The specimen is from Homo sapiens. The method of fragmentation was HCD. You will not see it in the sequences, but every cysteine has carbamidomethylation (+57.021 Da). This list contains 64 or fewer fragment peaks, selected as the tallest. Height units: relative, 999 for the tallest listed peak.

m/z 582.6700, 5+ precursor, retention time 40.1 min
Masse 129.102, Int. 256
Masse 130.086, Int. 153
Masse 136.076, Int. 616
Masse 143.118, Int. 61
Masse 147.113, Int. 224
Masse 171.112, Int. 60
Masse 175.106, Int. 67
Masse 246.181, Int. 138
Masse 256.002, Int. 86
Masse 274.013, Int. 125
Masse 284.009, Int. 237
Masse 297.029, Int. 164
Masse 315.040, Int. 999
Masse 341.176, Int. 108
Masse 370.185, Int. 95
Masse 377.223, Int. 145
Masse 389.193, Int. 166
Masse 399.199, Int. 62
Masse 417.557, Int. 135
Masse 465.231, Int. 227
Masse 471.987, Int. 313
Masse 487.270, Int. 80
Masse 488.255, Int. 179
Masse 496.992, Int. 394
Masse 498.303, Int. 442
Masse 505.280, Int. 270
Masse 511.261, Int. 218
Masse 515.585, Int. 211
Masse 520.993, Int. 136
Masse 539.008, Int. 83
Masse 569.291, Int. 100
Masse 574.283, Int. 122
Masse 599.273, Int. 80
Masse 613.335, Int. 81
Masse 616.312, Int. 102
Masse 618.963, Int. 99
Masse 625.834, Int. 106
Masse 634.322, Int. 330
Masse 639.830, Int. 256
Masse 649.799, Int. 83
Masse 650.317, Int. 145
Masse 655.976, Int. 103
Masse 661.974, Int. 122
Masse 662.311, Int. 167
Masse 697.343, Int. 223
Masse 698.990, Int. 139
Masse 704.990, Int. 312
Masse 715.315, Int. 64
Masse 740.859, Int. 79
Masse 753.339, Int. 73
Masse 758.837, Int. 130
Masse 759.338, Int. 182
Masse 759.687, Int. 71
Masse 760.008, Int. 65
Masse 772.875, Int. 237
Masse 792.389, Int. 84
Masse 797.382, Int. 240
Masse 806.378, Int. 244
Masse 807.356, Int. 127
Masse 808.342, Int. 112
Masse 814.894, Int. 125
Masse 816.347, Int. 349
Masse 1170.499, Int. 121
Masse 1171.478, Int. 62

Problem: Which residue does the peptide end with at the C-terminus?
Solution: Lysine, written K.

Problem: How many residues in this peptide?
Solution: The peptide is 24 residues long.

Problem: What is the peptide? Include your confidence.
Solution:
#1 RLLDDRHDSGLDSMKDEEYEQMVK 90%

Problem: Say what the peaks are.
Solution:
y1-18 129.102
y1-17 130.086
imm. Y 136.076
internal GL-28 143.118
y1 147.113
internal GL 171.112
y2 246.181
b8^3 341.176
b9^3 370.185
y3 377.223
b10^3 389.193
y6^2 399.199
b12^3 465.231
y4-18 487.270
y4-17 488.255
b4 498.303
y4 505.280
b8^2 511.261
b10-18^2 574.283
b5 613.335
y5-18 616.312
b16^3 618.963
y5 634.322
b11^2 639.830
y10^2 649.799
b17^3 661.974
b17^3 13C 662.311
b12^2 697.343
b18^3 704.990
y11^2 715.315
b13^2 740.859
y12^2 758.837
b19^3 759.338
y6 797.382
b14^2 806.378
y13^2 816.347
y9 1170.499

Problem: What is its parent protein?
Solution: NF-kappa-B inhibitor alpha (NFKBIA, P25963), residues 24 to 47.

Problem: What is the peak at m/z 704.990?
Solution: The peak at m/z 704.990 comes from b18^3, that is, the first 18 residues (RLLDDRHDSGLDSMKDEE), charge 3+.

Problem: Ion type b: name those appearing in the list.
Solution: b4, b5, b8, b9, b10, b11, b12, b13, b14, b16, b17, b18 and b19.